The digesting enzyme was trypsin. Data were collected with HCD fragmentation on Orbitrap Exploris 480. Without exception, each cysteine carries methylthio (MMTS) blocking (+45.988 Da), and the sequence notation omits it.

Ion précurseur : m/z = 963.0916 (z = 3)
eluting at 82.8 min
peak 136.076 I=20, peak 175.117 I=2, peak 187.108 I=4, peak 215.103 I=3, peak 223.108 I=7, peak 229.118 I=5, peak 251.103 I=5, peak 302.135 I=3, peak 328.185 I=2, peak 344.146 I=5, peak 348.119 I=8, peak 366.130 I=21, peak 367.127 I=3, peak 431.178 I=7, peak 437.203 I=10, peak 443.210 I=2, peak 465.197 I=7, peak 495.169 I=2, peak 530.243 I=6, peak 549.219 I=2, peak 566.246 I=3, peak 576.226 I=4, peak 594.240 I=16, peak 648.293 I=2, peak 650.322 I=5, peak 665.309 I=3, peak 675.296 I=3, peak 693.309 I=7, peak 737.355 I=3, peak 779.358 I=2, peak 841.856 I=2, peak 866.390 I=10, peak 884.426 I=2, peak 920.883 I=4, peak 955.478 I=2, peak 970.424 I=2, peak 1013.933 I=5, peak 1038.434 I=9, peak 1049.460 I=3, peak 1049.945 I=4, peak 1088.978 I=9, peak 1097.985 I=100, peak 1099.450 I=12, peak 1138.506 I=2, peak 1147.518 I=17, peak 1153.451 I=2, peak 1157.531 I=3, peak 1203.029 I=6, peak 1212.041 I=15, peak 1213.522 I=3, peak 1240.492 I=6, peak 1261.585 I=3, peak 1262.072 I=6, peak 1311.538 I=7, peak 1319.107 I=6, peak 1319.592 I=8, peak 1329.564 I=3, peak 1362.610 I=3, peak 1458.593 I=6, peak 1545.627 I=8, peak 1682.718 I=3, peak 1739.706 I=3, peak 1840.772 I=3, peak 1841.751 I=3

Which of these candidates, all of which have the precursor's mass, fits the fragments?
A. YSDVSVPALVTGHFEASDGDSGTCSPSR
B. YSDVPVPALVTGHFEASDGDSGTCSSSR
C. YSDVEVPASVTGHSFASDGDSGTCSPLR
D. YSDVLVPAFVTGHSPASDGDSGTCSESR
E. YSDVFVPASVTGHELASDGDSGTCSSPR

Answer: C
Series b and y, matched ions: 8 for A, 8 for B, 28 for C, 8 for D and 10 for E.

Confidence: confident, 99%
Matched peaks:
immonium Y 136.076
y1 175.117
internal-SV 187.108
internal-DV 215.103
a2 223.108
internal-VE 229.118
b2 251.103
y5-H2O++ 302.135
internal-VEV 328.185
internal-DVE 344.146
b3-H2O 348.119
b3 366.130
internal-SDVE 431.178
a4 437.203
b4 465.197
a5 566.246
b5-H2O 576.226
b5 594.240
b6-H2O 675.296
b6 693.309
y7 779.358
y16++ 841.856
y8 866.390
y18++ 920.883
y19++ 970.424
y20++ 1013.933
y10 1038.434
y21++ 1049.460
y22-H2O++ 1088.978
y22++ 1097.985
y23-H2O++ 1138.506
y23++ 1147.518
y11 1153.451
y24-H2O++ 1203.029
y24++ 1212.041
y12 1240.492
y25++ 1261.585
y13 1311.538
y26++ 1319.107
y27++ 1362.610
y14 1458.593
y15 1545.627
y16 1682.718
y17 1739.706
y18 1840.772